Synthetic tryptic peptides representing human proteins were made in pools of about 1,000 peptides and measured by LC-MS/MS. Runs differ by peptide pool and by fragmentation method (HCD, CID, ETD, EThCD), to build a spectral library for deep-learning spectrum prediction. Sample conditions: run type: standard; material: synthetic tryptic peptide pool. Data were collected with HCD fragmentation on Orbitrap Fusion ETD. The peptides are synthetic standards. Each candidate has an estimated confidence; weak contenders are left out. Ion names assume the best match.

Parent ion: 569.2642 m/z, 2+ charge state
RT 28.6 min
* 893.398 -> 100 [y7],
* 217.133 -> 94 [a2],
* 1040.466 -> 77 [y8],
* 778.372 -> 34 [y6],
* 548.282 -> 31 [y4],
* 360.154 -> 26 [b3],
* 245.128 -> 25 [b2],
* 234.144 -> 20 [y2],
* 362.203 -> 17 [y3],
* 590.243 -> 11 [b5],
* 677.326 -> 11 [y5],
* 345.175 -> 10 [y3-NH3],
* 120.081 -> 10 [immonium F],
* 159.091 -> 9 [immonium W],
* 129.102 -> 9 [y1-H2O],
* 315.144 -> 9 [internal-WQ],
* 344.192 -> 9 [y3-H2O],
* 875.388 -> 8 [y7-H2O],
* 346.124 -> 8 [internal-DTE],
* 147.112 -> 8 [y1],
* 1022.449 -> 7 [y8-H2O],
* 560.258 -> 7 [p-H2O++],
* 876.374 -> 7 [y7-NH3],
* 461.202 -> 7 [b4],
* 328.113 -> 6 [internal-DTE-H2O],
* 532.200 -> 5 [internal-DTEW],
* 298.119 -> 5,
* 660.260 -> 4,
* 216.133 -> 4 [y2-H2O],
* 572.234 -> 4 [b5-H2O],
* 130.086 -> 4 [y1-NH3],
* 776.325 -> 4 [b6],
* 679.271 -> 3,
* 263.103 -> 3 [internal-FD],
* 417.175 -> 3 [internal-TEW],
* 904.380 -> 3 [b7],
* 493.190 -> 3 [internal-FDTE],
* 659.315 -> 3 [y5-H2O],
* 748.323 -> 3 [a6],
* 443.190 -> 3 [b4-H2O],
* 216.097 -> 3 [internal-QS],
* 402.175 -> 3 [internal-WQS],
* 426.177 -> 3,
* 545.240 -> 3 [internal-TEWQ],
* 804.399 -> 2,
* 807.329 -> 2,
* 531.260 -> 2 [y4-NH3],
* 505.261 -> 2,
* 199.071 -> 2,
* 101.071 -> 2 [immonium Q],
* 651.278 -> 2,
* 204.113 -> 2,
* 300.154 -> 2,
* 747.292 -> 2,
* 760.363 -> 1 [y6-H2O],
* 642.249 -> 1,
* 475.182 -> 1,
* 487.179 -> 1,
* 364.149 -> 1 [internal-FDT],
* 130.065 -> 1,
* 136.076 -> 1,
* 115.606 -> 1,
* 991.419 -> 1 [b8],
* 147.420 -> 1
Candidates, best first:
#1 PFDTEWQSK (99%)
Modifications: none; Molecular formula: C52H72N12O17; Calculated monoisotopic mass: 1136.5138 Da; Precursor error: +0.0 ppm; Share of listed intensity explained: 93%; Bonds covered: 8 of 8; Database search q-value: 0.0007; Neutral mass: 1136.514 Da; Cleavage: one end was not made by the enzyme; Order not shown by the fragments: none